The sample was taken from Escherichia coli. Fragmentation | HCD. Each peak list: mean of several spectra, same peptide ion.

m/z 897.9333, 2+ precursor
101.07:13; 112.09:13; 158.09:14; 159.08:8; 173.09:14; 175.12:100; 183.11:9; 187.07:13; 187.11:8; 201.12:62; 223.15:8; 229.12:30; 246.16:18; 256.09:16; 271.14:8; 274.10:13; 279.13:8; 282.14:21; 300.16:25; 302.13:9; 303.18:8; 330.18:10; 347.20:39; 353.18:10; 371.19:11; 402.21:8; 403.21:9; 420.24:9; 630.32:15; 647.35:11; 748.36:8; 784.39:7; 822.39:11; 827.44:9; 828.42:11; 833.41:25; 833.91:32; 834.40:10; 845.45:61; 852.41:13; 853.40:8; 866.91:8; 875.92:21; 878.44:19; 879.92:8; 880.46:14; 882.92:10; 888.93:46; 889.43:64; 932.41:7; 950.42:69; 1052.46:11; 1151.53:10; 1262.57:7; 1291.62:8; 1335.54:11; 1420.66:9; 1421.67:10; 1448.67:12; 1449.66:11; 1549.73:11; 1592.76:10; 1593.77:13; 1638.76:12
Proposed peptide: EVAAQQVSDQQLETAR with a sodium ion in place of a proton (+21.982 Da); the site is not settled [near certain, 99%]
Fragment ions:
- 101.07: Imm-Q
- 112.09: Imm-R-NH3
- 158.09: y1-NH3
- 173.09: internal TA
- 175.12: y1
- 187.11: internal VS
- 201.12: a2
- 229.12: b2
- 246.16: y2
- 271.14: internal AAQ
- 282.14: b3-H2O
- 300.16: b3
- 302.13: internal ETA
- 330.18: y3-NH3
- 347.20: y3
- 353.18: b4-H2O
- 371.19: b4
- 748.36: y13^2
- 827.44: y7-H2O
- 828.42: y7-NH3
- 833.41: y15^2
- 833.91: y15^2 iso1
- 834.40: y15^2 iso2
- 845.45: y7
- 888.93: precursor-H2O^2
- 889.43: precursor-NH3^2
- 932.41: b9-H2O
- 950.42: b9
- 1052.46: y9-NH3
- 1151.53: y10-NH3
- 1420.66: a13
- 1421.67: a13 iso1
- 1448.67: b13
- 1449.66: b13 iso1
- 1549.73: b14